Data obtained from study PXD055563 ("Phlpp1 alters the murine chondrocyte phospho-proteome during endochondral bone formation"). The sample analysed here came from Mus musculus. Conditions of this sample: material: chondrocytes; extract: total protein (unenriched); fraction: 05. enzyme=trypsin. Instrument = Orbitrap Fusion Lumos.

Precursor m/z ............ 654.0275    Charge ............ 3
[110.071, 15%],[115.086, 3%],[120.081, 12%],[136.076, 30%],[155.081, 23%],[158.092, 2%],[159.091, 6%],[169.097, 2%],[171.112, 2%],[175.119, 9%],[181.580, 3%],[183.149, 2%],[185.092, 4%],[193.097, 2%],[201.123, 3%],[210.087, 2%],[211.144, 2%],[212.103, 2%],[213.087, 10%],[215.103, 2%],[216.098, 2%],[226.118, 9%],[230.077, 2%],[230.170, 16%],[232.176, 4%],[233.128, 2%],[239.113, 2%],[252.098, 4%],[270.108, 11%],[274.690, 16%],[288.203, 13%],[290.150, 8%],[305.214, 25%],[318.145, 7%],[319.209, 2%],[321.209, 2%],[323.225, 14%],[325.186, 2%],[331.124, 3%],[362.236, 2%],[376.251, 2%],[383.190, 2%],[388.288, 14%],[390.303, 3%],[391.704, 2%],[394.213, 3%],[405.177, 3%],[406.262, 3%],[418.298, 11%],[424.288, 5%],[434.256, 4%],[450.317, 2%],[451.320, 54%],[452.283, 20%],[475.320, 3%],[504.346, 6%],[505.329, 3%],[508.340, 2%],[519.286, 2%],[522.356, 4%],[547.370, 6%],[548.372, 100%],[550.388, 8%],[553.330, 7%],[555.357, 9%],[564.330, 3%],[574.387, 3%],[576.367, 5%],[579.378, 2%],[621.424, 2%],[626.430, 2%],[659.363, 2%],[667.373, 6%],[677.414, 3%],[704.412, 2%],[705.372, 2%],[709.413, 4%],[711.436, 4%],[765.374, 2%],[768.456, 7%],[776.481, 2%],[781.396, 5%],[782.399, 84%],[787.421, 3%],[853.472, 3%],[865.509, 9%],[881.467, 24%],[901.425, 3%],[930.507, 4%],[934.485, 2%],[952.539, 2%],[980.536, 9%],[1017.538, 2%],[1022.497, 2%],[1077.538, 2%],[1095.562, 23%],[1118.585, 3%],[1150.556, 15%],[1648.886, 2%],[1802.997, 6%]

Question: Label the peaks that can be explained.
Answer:
mz,ion
451.320,y1
548.372,y2
274.690,y2^2
711.436,y3
768.456,y4
865.509,y5
452.283,b1
553.330,b2
667.373,b3
782.399,b4
881.467,b5
980.536,b6
1095.562,b7
765.374,b4-NH3
424.288,a1
853.472,a5
952.539,a6
155.081,int. PG
185.092,int. DP-CO
213.087,int. DP
215.103,int. DV
216.098,int. TN
230.077,int. ND
270.108,int. DPG
318.145,int. PGY
331.124,int. TND
120.081,imm F
136.076,imm Y
305.214,cleaved tag

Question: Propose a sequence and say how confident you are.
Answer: [TMTpro]-FTNDVVDPGYPK[TMTpro]
How sure: very strong, 99%

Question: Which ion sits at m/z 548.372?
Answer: At m/z 548.372: y2, corresponding to the last 2 residues (PK), charge 1+.